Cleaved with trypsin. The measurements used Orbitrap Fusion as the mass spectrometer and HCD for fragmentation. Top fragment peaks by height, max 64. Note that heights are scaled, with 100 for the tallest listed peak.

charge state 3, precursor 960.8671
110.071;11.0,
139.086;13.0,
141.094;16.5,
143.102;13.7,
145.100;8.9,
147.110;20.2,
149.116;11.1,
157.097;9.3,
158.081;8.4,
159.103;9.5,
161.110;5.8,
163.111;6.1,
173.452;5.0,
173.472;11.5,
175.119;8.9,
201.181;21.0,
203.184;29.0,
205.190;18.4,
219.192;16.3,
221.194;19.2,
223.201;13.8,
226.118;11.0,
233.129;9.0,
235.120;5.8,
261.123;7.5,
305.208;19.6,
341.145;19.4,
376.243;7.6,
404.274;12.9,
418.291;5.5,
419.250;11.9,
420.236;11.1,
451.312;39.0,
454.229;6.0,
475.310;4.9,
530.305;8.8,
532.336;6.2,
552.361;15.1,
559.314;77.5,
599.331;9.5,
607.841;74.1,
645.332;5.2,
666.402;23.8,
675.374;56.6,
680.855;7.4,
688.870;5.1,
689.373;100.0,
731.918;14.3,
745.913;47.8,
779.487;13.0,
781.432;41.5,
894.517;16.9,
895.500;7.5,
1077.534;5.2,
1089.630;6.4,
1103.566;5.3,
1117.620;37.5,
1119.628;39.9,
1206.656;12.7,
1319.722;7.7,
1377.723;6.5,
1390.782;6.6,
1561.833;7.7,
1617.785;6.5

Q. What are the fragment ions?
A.
m/z 451.312: y1 +K[+304.2054]
m/z 552.361: y2 +T
m/z 666.402: y3 +N
m/z 779.487: y4 +I
m/z 894.517: y5 +D
m/z 1119.628: y7 +PQ
m/z 1206.656: y8 +S
m/z 1319.722: y9 +L
m/z 1390.782: y10 +A
m/z 475.310: b2 +[+304.2054]-GL
m/z 1117.620: b8
m/z 559.314: b8++
m/z 607.841: b9++ +P
m/z 1377.723: b10 +Y
m/z 689.373: b10++
m/z 745.913: b11++ +I
m/z 1561.833: b12 +A
m/z 781.432: b12++
m/z 599.331: b9-NH3++
m/z 680.855: b10-NH3++
m/z 1089.630: a8
m/z 226.118: int(PQ)
m/z 233.129: int(PY-CO)
m/z 261.123: int(PY)
m/z 341.145: int(PQD)
m/z 454.229: int(PQDI)

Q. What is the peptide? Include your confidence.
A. [+304.2054]-GLRPSSTNPYIALSPQDINTK[+304.2054] [99%]

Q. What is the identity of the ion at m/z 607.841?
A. The identity of the m/z 607.841 peak is b9++: the first 9 residues (GLRPSSTNP), charge 2+.

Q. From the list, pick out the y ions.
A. y1, y2, y3, y4, y5, y7, y8, y9 and y10.

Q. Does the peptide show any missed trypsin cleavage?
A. The peptide contains none.